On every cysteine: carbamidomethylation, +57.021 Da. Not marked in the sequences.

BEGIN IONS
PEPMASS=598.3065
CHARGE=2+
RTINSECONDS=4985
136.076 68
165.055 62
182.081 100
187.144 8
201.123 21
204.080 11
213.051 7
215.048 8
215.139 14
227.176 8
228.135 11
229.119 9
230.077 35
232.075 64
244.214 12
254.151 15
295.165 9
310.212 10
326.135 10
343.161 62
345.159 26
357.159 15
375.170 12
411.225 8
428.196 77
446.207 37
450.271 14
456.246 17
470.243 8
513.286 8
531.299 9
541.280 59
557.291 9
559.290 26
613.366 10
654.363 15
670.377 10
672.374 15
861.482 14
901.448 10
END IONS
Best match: ACLTILNDIY (confidence 99%)
Elemental formula: C53H86N12O17S
Mass error: +2.5 ppm
Backbone bonds with an ion: 7 of 9
Peak assignments:
mz,ion
182.081,y1
295.165,y2
232.075,b2
345.159,b3
446.207,b4
559.290,b5
672.374,b6
901.448,b8
428.196,b4-H2O
541.280,b5-H2O
654.363,b6-H2O
204.080,a2
531.299,a5
187.144,int. LT-CO
201.123,int. DI-CO
215.139,int. LT
227.176,int. IL
228.135,int. LN
229.119,int. DI
230.077,int. ND
343.161,int. LND
357.159,int. CLT-H2O
375.170,int. CLT
456.246,int. ILND
136.076,imm(Y)

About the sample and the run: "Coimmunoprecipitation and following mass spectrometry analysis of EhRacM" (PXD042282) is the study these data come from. Source organism: Entamoeba histolytica HM-1:IMSS. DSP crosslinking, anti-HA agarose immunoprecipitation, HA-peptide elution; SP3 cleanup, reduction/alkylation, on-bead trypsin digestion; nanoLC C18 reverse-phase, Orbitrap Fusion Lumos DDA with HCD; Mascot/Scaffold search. Protease for the digest: trypsin. The mass spectrometer used for acquisition was Orbitrap Fusion Lumos.